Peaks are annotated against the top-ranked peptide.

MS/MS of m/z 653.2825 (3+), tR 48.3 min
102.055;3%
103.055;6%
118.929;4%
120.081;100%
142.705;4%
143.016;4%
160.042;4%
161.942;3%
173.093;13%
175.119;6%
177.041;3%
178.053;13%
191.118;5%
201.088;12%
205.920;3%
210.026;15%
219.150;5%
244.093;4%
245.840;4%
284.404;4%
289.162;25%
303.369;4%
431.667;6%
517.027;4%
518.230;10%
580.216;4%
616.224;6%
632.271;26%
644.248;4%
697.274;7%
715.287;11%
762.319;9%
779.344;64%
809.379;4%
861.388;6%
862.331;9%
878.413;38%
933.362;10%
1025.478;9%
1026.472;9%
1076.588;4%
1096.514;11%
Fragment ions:
175.119,y1 +R
289.162,y2 +N
518.230,y4 +ND
632.271,y5 +N
779.344,y6 +F
878.413,y7 +V
1025.478,y8 +F
1096.514,y9 +A
201.088,b2 +AE
616.224,b6
715.287,b7 +V
862.331,b8 +M[Oxidation]
933.362,b9 +A
762.319,y6-17
861.388,y7-17
697.274,b7-18
173.093,a2
244.093,int DQ
102.055,immonium E
120.081,immonium F
Best hit: AEDQGDVM[Oxidation]AFVFNNDNR
ID confidence: 99%
Not ruled out: none close
Formula: C81H120N24O31S; Explained intensity: 76%; Bonds covered: 11 of 16; Residues the ladder does not order: A1-E2, D3-D6, N14-D15

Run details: Digest: trypsin. Data were collected with HCD fragmentation on Q Exactive.